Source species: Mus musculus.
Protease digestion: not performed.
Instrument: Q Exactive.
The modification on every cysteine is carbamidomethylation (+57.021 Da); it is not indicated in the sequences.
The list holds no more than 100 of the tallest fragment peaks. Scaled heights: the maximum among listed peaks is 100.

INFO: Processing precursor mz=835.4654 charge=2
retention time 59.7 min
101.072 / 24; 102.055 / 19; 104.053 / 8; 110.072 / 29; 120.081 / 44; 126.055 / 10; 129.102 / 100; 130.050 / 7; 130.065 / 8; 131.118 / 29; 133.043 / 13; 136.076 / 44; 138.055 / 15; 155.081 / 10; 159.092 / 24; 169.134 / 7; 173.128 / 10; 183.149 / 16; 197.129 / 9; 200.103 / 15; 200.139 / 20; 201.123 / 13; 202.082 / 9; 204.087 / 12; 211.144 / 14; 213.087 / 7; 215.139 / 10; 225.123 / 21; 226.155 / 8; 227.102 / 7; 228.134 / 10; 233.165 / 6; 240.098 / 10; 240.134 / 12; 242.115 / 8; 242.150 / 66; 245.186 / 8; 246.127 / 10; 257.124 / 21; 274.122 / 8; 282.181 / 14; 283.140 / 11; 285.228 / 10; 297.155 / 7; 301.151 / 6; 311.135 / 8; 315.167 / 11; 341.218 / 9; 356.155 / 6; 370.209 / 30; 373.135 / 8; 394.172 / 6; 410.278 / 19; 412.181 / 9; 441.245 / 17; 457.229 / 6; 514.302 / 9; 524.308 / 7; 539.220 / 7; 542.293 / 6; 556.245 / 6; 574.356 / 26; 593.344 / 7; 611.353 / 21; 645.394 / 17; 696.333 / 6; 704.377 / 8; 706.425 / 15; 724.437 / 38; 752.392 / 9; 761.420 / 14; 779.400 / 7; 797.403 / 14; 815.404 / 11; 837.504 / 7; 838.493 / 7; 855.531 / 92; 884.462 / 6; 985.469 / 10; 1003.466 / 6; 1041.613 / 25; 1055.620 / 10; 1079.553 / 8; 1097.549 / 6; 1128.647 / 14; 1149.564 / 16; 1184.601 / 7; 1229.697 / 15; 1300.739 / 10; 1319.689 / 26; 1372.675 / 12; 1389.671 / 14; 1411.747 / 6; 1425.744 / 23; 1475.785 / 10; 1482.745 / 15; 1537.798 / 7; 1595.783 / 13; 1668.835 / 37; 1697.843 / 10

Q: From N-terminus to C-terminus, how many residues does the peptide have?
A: 15 residues long.

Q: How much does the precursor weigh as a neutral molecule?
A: With 1.00728 as the proton mass, (m/z − 1.00728) × 2 = 1668.916 Da.

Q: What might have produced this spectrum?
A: LQQATSWPLAKNSIL (99%)

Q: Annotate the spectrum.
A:
mz,ion
101.072,immonium Q
159.092,immonium W
225.123,b2-NH3
242.150,b2
245.186,y2
282.181,int. PLA
283.140,int. QAT-H2O
297.155,int. NSI-H2O
301.151,int. QAT
315.167,int. NSI
370.209,b3
410.278,int. PLAK
441.245,b4
514.302,a5
542.293,b5
574.356,y5
611.353,int. PLAKNS
645.394,y6
704.377,b13-H2O++
761.420,b14-NH3++
797.403,b7-H2O
815.404,b7
838.493,y8-NH3
855.531,y8
1041.613,y9
1079.553,b10-NH3
1128.647,y10
1229.697,y11
1300.739,y12
1411.747,y13-NH3
1425.744,b13

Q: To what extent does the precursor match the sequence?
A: The calculated m/z comes out at 835.4672, for an error of -2.2 ppm.

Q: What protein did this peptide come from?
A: BPI fold-containing family A member 2 (Bpifa2, P07743), residues 53 to 67.

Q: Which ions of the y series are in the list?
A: y2, y5, y6, y8, y9, y10, y11 and y12.

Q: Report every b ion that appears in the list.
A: b2, b3, b4, b5, b7 and b13.